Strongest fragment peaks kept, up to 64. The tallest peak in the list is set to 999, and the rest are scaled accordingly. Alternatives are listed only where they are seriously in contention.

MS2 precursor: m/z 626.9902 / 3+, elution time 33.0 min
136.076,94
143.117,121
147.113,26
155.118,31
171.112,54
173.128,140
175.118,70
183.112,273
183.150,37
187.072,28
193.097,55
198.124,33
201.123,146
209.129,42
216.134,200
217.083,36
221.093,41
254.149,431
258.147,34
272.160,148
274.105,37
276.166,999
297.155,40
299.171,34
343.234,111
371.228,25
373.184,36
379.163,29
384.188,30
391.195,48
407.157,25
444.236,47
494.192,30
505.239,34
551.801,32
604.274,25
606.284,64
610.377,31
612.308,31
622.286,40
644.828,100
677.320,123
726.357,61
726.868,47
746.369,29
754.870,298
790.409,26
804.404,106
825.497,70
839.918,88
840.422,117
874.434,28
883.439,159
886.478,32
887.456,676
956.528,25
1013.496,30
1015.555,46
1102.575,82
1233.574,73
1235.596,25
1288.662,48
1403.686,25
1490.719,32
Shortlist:
1. LSAVGYGESKPIATNN[+0.9840]TR (prob. 98%)
Mods: deamidation on N16
Elemental formula: C80H131N23O29
Monoisotopic mass: 1877.9483 Da
Precursor error: +0.2 ppm
Share of listed intensity explained: 87%
Cleavages seen: 16 of 17
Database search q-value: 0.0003
Order not fixed by the main ion series: G7-E8
Fragment annotation: 136.076 = imm Y, 143.117 = int AV-CO, 171.112 = int AV, 173.128 = a2, 175.118 = y1, 183.112 = b2-H2O, 187.072 = int GE, 193.097 = int GY-CO, 198.124 = int SK-H2O, 201.123 = b2, 216.134 = int SK, 217.083 = int ES, 221.093 = int GY, 254.149 = b3-H2O, 258.147 = int SAV, 272.160 = b3, 274.105 = int GES, 276.166 = y2, 343.234 = a4, 371.228 = b4, 373.184 = y3-H2O, 391.195 = y3, 407.157 = int GYGE, 444.236 = y8^2+, 505.239 = y4, 551.801 = y10^2+, 606.284 = y5, 644.828 = y12^2+, 677.320 = y6, 726.357 = y13^2+, 754.870 = y14^2+, 790.409 = y7, 804.404 = y15^2+, 839.918 = y16^2+, 840.422 = y16^2+ iso1, 874.434 = y17-H2O^2+, 883.439 = y17^2+, 887.456 = y8, 1015.555 = y9, 1102.575 = y10, 1288.662 = y12, 1490.719 = y14-H2O

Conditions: Material from Maribacter sp. MAR_2009_72 was analysed. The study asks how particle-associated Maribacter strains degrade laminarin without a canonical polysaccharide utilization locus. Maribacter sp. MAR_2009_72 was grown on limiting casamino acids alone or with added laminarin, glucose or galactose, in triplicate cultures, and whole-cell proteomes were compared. Sample conditions: strain: MAR_2009_72 (DSM 29384); material: cells; medium: HaHa_100V with 0.3 g/L casamino acids; treatment: galactose; dose: 2 g/L; time: harvest at OD600 0.25. The peptides result from digestion with trypsin. Acquisition details: instrument Q Exactive HF, fragmentation HCD.